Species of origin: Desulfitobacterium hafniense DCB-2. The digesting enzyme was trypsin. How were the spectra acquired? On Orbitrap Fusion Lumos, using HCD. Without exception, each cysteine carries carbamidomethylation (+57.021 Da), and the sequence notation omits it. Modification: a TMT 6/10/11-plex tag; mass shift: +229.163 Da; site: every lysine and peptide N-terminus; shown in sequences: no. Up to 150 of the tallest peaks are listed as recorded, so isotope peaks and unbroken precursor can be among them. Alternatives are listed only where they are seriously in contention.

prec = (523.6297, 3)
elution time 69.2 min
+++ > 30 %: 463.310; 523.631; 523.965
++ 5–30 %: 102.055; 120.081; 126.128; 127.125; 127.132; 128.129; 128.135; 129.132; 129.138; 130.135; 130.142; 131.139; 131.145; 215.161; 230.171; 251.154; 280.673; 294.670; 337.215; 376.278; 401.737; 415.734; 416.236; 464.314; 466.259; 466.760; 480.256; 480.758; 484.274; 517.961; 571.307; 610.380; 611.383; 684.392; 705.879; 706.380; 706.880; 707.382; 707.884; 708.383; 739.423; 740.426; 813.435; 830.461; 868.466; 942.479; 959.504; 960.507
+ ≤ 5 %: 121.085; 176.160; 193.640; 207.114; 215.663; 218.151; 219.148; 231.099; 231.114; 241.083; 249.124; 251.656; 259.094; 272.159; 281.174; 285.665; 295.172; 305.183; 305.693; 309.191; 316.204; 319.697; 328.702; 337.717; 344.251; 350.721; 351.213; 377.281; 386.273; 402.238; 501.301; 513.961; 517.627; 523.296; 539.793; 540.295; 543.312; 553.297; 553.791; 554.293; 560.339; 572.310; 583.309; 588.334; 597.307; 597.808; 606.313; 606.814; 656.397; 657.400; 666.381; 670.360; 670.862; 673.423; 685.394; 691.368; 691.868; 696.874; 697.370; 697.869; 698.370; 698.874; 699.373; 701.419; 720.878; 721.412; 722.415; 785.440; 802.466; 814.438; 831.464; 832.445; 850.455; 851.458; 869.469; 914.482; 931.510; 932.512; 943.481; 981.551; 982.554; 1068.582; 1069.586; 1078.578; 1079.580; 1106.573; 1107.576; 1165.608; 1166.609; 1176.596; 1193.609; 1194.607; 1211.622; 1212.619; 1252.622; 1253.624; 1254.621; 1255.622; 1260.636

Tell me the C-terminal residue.
Lysine [K].

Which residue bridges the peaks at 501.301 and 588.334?
The difference is 87.033, which corresponds to serine (S), residue mass 87.032.

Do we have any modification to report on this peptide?
No, there is none to report.

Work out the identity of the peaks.
376.278 is y1; 463.310 is y2; 610.380 is y3; 305.693 is y3++; 739.423 is y4; 868.466 is y5; 981.551 is y6; 1068.582 is y7; 386.273 is b1; 193.640 is b1++; 501.301 is b2; 251.154 is b2++; 588.334 is b3; 294.670 is b3++; 701.419 is b4; 351.213 is b4++; 830.461 is b5; 415.734 is b5++; 959.504 is b6; 480.256 is b6++; 1106.573 is b7; 553.791 is b7++; 1193.609 is b8; 597.307 is b8++; 721.412 is y4-H2O; 850.455 is y5-H2O; 1165.608 is y8-H2O; 583.309 is y8-H2O++; 484.274 is b2-NH3; 571.307 is b3-NH3; 285.665 is b3-H2O++; 684.392 is b4-NH3; 813.435 is b5-NH3; 942.479 is b6-NH3; 560.339 is a3; 673.423 is a4; 802.466 is a5; 931.510 is a6; 1078.578 is a7; 517.627 is p-H2O+++; 523.631 is p+++; 231.099 is int EE-CO; 241.083 is int EE-H2O; 259.094 is int EE; 102.055 is immonium E; 120.081 is immonium F; 230.171 is cleaved tag; 126.128 is reporter; 127.125 is reporter; 127.132 is reporter; 128.129 is reporter; 128.135 is reporter; 129.132 is reporter; 129.138 is reporter; 130.135 is reporter; 130.142 is reporter; 131.139 is reporter; 131.145 is reporter; 121.085 is immonium F isotope; 251.656 is b2++ isotope; 295.172 is b3++ isotope; 377.281 is y1 isotope; 416.236 is b5++ isotope; 464.314 is y2 isotope; 480.758 is b6++ isotope; 554.293 is b7++ isotope; 572.310 is b3-NH3 isotope; 597.808 is b8++ isotope; 611.383 is y3 isotope; 685.394 is b4-NH3 isotope; 722.415 is y4-H2O isotope; 740.426 is y4 isotope; 814.438 is b5-NH3 isotope; 831.464 is b5 isotope; 851.458 is y5-H2O isotope; 869.469 is y5 isotope; 932.512 is a6 isotope; 943.481 is b6-NH3 isotope; 960.507 is b6 isotope; 982.554 is y6 isotope; 1069.586 is y7 isotope; 1079.580 is a7 isotope; 1107.576 is b7 isotope; 1166.609 is y8-H2O isotope; 1194.607 is b8 isotope

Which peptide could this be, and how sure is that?
1) RDSIEEFSK: near certain, 99%

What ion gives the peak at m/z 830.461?
It is b5 at m/z 830.461: the first 5 residues (RDSIE), charge 1+.

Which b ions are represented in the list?
b1, b2, b3, b4, b5, b6, b7 and b8.

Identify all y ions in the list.
y1, y2, y3, y4, y5, y6 and y7.